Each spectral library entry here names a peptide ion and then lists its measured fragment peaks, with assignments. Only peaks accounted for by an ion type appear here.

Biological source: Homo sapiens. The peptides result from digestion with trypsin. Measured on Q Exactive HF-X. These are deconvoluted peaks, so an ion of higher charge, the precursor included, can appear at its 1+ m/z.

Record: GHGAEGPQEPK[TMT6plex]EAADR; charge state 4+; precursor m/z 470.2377
101.071 3 Q immonium
102.055 10 E immonium
110.071 13 H immonium
112.087 2 R-NH3 immonium
155.082 2 int. GP
158.093 3 y1-NH3
167.093 3 a2
175.119 30 y1
195.088 12 b2
226.119 5 int. PQ
230.170 8 intact tag
252.109 7 b3
258.109 3 int. QE
273.120 3 y2-NH3
283.141 1 int. GPQ
290.147 2 y2
295.152 2 a4
323.147 4 b4
361.184 5 y3
432.220 9 y4
434.179 3 b5-H2O
452.190 6 b5
455.318 2 int. PK[TMT6plex]
481.216 5 a6
491.200 13 b6-H2O
499.780 2 y7-NH3 2+
509.211 38 b6
561.264 5 y5
584.362 3 int. EPK[TMT6plex]
588.253 2 b7-H2O
606.263 7 b7
627.837 2 y9-H2O 2+
734.323 5 b8
841.464 7 int. PK[TMT6plex]EAAD
918.523 10 y6
1015.575 100 y7
1126.608 10 y8-H2O
1144.619 16 y8
1255.651 12 y9-NH3
1272.676 3 y9
Reliability: 99%